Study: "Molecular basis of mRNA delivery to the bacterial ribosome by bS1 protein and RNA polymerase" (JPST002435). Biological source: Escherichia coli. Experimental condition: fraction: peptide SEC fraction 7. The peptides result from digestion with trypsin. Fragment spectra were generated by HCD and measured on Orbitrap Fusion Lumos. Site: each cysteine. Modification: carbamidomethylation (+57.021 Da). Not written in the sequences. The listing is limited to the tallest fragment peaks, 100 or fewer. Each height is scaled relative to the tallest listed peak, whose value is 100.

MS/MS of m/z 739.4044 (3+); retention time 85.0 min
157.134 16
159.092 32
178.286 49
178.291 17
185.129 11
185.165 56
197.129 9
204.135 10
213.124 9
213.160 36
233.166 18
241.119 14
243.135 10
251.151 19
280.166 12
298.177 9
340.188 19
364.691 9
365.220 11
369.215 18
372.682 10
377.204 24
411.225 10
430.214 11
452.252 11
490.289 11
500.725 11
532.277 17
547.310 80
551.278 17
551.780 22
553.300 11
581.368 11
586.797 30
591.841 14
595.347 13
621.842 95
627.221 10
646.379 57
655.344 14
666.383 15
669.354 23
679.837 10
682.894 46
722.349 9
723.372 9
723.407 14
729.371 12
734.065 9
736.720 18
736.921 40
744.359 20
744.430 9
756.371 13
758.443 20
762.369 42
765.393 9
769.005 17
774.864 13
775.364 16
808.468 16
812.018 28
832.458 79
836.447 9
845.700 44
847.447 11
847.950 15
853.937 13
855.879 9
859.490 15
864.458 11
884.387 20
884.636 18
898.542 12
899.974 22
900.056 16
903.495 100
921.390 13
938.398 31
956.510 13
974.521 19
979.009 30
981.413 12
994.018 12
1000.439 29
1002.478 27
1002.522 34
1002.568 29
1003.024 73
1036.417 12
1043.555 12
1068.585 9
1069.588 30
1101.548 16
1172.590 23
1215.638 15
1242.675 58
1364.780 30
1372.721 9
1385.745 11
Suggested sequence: VIPSIAYTEPE(+14.02)VAWVGLTEK
Conf.: fairly confident
Elemental formula: C104H162N22O31 | Monoisotopic mass: 2215.1776 Da | Error: +6.2 ppm | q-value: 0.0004 | Protein's organism: Escherichia coli | Order taken from the database: V1-I2, P3-I5, T8-E9, P10-E11, T18-K20
Interpreted peaks:
immonium W 159.09
a2 185.17
b2 213.16
internal-IPS-H2O 280.17
internal-IPS 298.18
internal-PE(+14.02)V 340.19
internal-PSIA 369.22
y3 377.20
internal-PE(+14.02)VA 411.23
y8²⁺ 452.25
y4 490.29
internal-PSIAY 532.28
y5 547.31
b6 581.37
y11²⁺ 621.84
y6 646.38
b7 744.43
y7 832.46
y15²⁺ 853.94
y8 903.50
b9-H2O 956.51
b9 974.52
y18-NH3²⁺ 994.02
y18²⁺ 1002.52
y9 1002.57
y18²⁺+i 1003.02
y11 1242.68